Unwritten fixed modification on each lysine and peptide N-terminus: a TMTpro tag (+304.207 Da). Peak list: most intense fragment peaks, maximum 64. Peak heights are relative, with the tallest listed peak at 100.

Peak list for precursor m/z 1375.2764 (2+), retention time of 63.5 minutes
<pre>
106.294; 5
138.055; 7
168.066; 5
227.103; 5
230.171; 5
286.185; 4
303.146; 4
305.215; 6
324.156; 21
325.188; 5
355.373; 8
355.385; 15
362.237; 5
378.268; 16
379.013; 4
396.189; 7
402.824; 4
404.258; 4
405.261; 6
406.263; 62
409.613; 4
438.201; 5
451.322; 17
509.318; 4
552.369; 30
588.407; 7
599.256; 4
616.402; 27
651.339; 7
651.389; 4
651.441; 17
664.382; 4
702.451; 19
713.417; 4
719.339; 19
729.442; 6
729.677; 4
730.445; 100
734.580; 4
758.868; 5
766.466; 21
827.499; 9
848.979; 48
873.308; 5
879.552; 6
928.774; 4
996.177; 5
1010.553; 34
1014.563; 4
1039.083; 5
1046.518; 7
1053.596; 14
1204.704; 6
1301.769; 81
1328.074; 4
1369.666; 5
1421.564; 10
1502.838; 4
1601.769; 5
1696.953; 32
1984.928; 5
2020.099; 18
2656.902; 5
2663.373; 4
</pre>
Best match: TPLNPPEPPSNPPEVLDVTK
Assignment confidence: 0.99
Mods: only the fixed ones; Backbone bonds with an ion: 12 of 19; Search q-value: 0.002; Organism: Mus musculus; Neutral mass: 2748.538 Da; Order not fixed by the main ion series: P2-L3, P6-E7, S10-N11, P12-V15
Peaks accounted for:
227.103 → PE internal
305.215 → whole tag
324.156 → PPE internal
325.188 → PLN internal
378.268 → a1+
396.189 → PPSN internal
406.263 → b1+
438.201 → NPPE internal
451.322 → y1+
552.369 → y2+
588.407 → a3+
616.402 → b3+
651.339 → PPEVLD internal
651.441 → y3+
702.451 → a4+
713.417 → b4-NH3+
730.445 → b4+
766.466 → y4+
827.499 → b5+
848.979 → y13++
879.552 → y5+
1010.553 → y16++
1053.596 → b7+
1301.769 → y9+
1502.838 → y11+
1696.953 → y13+
2020.099 → y16+

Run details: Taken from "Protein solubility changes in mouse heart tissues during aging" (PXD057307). Sample species: Mus musculus. Sample details: material: heart tissue; fraction: 31. Digested with trypsin. Which instrument and fragmentation? Q Exactive HF and HCD.